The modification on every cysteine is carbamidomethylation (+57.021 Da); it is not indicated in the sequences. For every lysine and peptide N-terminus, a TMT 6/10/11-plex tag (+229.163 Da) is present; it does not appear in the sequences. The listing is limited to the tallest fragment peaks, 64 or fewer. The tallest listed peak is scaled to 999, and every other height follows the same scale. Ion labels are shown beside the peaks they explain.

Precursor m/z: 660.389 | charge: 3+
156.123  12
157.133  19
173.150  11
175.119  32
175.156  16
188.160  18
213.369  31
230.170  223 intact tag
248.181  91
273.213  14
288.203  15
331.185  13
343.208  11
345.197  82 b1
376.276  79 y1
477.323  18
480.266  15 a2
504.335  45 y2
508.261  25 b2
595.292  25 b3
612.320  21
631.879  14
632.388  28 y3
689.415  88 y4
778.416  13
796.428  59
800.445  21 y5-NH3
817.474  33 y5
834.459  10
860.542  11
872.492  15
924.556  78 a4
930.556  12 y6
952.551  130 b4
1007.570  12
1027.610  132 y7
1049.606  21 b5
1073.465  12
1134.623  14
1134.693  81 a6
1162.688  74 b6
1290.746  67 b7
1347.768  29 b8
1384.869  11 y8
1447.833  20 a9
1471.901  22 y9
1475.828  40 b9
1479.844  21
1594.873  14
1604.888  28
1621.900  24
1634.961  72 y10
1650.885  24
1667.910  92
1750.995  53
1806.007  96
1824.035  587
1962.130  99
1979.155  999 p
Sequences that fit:
1) DYSKPIQGQQK (prob. 0.99)
PTMs: only the fixed ones; Chemical formula: C80[13C]12H150N19[15N]3O25; Matched intensity: 62%; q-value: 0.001; Protein: Succinate dehydrogenase [ubiquinone] flavoprotein subunit, mitochondrial (SDHA, P31040); Position in protein: 605-615; Measured neutral mass: 1978.145 Da; Specificity: one end was not made by the enzyme; Stretches of unproven order: none

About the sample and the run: Taxon: Homo sapiens. Experimental condition: material: esophageal biopsy; multiplexed: Barrett's esophagus, paired adjacent normal and non-Barrett's control biopsies. The protease used was trypsin. MS instrument: Q Exactive HF-X. Peaks come from MaxQuant's processed lists, in which most multiply charged fragments are given as 1+.